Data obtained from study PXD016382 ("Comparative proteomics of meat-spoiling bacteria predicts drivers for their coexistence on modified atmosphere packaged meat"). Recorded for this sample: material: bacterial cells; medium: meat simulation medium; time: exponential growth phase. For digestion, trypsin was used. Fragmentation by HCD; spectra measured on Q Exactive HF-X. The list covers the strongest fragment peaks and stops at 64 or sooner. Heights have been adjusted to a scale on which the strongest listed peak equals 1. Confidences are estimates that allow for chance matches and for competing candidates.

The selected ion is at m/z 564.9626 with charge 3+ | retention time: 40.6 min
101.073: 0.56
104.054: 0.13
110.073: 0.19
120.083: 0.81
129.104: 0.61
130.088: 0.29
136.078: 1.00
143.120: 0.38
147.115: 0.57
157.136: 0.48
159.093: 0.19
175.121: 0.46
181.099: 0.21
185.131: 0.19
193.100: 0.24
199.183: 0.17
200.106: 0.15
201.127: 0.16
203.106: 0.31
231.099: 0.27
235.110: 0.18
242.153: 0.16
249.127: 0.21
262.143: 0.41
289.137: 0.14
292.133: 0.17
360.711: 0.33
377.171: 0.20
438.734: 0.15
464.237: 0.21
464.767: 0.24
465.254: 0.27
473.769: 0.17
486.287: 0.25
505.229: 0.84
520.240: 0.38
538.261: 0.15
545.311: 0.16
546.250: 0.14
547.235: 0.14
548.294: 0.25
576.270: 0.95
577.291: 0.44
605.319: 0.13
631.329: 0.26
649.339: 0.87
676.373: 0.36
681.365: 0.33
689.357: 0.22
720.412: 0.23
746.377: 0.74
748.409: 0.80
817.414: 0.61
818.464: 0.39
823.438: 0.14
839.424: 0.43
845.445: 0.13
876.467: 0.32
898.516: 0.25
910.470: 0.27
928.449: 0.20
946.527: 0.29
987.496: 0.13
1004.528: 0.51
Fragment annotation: 147.12 y1 +K, 262.14 y2 +D, 377.17 y3 +D, 505.23 y5 +GA, 576.27 y6 +A, 689.36 y7 +L, 746.38 y8 +G, 817.41 y9 +A, 548.29 b4, 649.34 b5 +T, 748.41 b6 +V, 876.47 b7 +Q, 438.73 b7 2+, 1004.53 b9 +AG, 129.10 y1-H2O, 130.09 y1-NH3, 928.45 y10-NH3, 464.24 y10-H2O 2+, 631.33 b5-H2O, 465.25 b8-H2O 2+, 987.50 b9-NH3, 720.41 a6, 157.14 int LA-CO, 185.13 int LA, 200.11 int QA, 201.13 int TV, 242.15 int AGL, 101.07 imm(Q), 136.08 imm(Y)
First choice: YRIDTVQAGLAGADDK
Probability correct: 99%
Modifications: none
Elemental formula: C72H117N21O26
Matched intensity: 57%
Backbone bonds with an ion: 11 of 15
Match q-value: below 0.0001
Neutral mass: 1691.866 Da
Residues the ladder does not order: Y1-D4, G12-A13